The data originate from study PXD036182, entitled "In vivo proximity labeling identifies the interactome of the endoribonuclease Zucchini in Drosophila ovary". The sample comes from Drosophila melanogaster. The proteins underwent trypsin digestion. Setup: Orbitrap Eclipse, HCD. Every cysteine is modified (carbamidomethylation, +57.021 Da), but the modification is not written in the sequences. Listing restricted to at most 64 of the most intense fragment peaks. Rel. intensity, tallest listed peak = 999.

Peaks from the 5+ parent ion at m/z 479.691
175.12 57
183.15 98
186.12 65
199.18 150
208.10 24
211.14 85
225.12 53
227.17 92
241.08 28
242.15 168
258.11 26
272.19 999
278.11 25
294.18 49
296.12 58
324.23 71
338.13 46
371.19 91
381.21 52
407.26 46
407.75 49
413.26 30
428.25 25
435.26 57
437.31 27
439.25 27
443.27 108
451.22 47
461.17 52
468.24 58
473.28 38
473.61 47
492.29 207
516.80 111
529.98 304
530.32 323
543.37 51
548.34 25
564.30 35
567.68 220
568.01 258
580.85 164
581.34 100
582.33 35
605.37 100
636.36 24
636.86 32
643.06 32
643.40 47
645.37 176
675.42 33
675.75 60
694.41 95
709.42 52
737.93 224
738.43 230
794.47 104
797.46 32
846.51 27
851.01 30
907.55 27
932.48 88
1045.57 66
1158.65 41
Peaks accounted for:
175.12: y1
183.15: internal PL-CO
186.12: internal GK
199.18: internal LL-CO
211.14: internal PL
225.12: b2-NH3
227.17: internal LL
242.15: b2
258.11: internal QE
272.19: y4²⁺
324.23: internal PLL
371.19: b3
407.75: y7²⁺
413.26: y3-NH3
428.25: internal LGKE
437.31: internal PLLL
443.27: y8²⁺
451.22: b4-NH3
468.24: b4
473.28: y12³⁺
473.61: y12³⁺ isotope
492.29: y13³⁺
516.80: y9²⁺
529.98: y14³⁺
530.32: y14³⁺ isotope
543.37: y4
564.30: b5-NH3
567.68: y15³⁺
568.01: y15³⁺ isotope
580.85: y10²⁺
605.37: y16³⁺
636.36: y11-H2O²⁺
636.86: y11-H2O²⁺ isotope
643.06: y17³⁺
643.40: y17³⁺ isotope
645.37: y11²⁺
675.42: y18³⁺
675.75: y18³⁺ isotope
694.41: b6
709.42: y12²⁺
737.93: y13²⁺
738.43: y13²⁺ isotope
794.47: y14²⁺
797.46: y7-NH3
851.01: y15²⁺
907.55: y16²⁺
Proposed peptide: LQEPLLLLGKEKFAGVDIRVR (0.99)
Modifications: none; Formula: C110H188N30O29; Share of listed intensity explained: 86%; Backbone bonds with an ion: 15 of 20; Protein match: Small ribosomal subunit protein uS9 (RpS16, Q9W237); Location: 53-73; Measured neutral mass: 2393.419 Da; Order taken from the database: L1-Q2, G15-D17, I18-V20